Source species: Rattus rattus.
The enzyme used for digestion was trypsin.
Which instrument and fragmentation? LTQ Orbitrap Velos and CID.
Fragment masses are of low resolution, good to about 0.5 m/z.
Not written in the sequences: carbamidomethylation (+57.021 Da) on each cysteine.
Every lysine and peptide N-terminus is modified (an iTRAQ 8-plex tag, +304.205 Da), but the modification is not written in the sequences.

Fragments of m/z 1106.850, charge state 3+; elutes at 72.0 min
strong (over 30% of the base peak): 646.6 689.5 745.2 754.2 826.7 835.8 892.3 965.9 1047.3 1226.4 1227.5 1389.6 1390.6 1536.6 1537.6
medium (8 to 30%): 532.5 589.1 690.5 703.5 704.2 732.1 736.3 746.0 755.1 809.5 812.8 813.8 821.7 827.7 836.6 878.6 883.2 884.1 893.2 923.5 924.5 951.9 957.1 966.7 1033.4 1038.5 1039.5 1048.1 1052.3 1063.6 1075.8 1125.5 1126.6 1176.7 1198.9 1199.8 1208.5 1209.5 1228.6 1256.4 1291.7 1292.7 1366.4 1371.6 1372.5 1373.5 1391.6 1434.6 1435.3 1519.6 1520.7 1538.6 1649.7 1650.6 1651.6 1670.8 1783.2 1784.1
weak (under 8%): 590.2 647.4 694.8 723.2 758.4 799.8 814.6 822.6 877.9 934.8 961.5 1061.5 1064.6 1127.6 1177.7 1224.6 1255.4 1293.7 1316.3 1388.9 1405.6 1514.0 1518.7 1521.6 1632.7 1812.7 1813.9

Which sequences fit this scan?
RLDSTGELDNTYIFYTSDNGYHTGQF
Assignment confidence: 99%

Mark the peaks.
532.5 -> b7^2+, 589.1 -> y5, 590.2 -> y5 13C, 646.6 -> b9^2+, 689.5 -> b3, 690.5 -> b3 13C, 703.5 -> b10^2+, 754.2 -> b11^2+, 758.4 -> b4-H2O, 809.5 -> y7, 835.8 -> b12^2+, 892.3 -> b13^2+, 923.5 -> y8, 965.9 -> b14^2+, 1038.5 -> y9, 1047.3 -> b15^2+, 1063.6 -> b7, 1064.6 -> b7 13C, 1125.5 -> y10, 1176.7 -> b8, 1177.7 -> b8 13C, 1198.9 -> b18^2+, 1208.5 -> y11-H2O, 1209.5 -> y11-NH3, 1226.4 -> y11, 1227.5 -> y11 13C, 1255.4 -> b19^2+, 1291.7 -> b9, 1371.6 -> y12-H2O, 1372.5 -> y12-NH3, 1373.5 -> y12-NH3 13C, 1389.6 -> y12, 1405.6 -> b10, 1434.6 -> b22^2+, 1536.6 -> y13, 1632.7 -> y14-NH3, 1649.7 -> y14, 1650.6 -> y14 13C, 1812.7 -> y15, 1813.9 -> y15 13C

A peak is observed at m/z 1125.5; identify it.
It is y10 at m/z 1125.5: the last 10 residues (SDNGYHTGQF), charge 1+.

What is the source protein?
N-acetylglucosamine-6-sulfatase (Gns, Q32KJ5, Rattus norvegicus), residues 301 to 326.

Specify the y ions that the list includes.
y5, y7, y8, y9, y10, y11, y12, y13, y14 and y15.